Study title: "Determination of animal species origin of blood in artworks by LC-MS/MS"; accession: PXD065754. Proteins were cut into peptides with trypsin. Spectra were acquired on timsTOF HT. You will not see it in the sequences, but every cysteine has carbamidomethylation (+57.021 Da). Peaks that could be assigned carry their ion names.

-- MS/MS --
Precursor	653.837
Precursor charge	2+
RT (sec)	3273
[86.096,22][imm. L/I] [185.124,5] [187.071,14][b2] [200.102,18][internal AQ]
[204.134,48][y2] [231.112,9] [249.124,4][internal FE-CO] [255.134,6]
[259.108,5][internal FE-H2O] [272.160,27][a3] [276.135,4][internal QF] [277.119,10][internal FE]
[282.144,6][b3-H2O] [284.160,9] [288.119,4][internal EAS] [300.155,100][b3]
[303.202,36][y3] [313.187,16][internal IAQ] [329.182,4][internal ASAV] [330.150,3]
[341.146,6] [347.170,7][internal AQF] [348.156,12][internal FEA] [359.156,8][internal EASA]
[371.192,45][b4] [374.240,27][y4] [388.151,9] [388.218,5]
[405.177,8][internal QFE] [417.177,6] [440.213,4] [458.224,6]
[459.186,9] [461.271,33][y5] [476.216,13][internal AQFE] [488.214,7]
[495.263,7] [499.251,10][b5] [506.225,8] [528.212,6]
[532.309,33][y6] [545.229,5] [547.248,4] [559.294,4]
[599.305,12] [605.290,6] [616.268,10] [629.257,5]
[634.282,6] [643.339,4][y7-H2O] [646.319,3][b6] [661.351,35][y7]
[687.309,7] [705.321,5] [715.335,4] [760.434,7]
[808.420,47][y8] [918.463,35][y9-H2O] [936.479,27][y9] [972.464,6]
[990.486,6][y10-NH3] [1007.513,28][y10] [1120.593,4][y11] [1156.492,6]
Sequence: DAIAQFEASAVGK
Confidence in the match: 0.99
Modifications: none; Chemical formula: C57H91N15O20; Calculated monoisotopic mass: 1305.6565 Da; Bond coverage: 10 of 12; Precursor neutral mass: 1305.659 Da